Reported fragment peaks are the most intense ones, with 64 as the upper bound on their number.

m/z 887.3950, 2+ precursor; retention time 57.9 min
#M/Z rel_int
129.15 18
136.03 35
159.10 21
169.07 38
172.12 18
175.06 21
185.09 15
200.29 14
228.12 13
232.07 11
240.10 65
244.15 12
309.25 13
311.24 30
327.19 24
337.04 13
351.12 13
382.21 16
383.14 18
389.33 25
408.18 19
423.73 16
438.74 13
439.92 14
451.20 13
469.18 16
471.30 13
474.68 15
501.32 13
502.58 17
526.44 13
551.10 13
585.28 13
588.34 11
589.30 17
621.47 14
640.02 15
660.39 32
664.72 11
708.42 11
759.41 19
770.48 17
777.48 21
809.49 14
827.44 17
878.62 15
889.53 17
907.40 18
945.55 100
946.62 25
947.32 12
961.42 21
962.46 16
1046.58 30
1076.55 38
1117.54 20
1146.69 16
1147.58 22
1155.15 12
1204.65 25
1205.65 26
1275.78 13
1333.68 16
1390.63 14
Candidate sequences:
1) YGYGWADSDVAGASAQR | 99%
Elemental formula: C77H108N22O27; Theoretical neutral mass: 1772.7754 Da; Precursor error: +0.0 ppm; Matched intensity: 21%; Bond coverage: 10 of 16; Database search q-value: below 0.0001; From protein: FeS assembly protein SufB (sufB, A0QWZ9); Measured neutral mass: 1772.775 Da
Assigned peaks: 159.10 [imm(W)], 175.06 [y1], 589.30 [y6], 660.39 [y7], 759.41 [y8], 777.48 [y15++], 878.62 [parent-H2O++], 961.42 [y10], 962.46 [y10 isotope], 1076.55 [y11], 1147.58 [y12], 1333.68 [y13], 1390.63 [y14]

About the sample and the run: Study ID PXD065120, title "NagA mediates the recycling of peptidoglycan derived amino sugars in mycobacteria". The biological source of the sample is Mycolicibacterium smegmatis. Sample details: material: whole cells; medium: Middlebrook 7H9; time: mid-exponential phase (OD600 0.8); genotype: nagA deletion mutant. Proteolysis was carried out with trypsin. MS used: Orbitrap Fusion. Fragment m/z values are accurate only to about 0.5.